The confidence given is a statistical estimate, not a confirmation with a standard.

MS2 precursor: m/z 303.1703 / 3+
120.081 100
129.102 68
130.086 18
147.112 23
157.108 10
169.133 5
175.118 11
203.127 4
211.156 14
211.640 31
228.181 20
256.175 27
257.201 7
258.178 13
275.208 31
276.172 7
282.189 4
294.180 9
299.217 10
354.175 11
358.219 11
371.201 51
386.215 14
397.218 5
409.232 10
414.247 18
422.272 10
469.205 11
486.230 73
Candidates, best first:
- RVDDFKK - 99%
Elemental formula: C40H66N12O12
Source protein: Caveolae-associated protein 1 (Cavin1, P85125)
Protein positions: 230-236
Precursor neutral mass: 906.489 Da
Assignments: {"120.081": "b2-NH3++", "129.102": "y1-H2O", "130.086": "y1-NH3", "147.112": "y1", "203.127": "y3-NH3++", "211.640": "y3++", "228.181": "a2", "256.175": "b2", "258.178": "y2-NH3", "275.208": "y2", "354.175": "b3-NH3", "371.201": "b3", "422.272": "y3", "469.205": "b4-NH3", "486.230": "b4"}

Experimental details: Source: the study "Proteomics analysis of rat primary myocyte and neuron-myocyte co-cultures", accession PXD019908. In terms of species, the sample is from Rattus norvegicus. Proteins were proteolysed with trypsin. Measured on Q Exactive.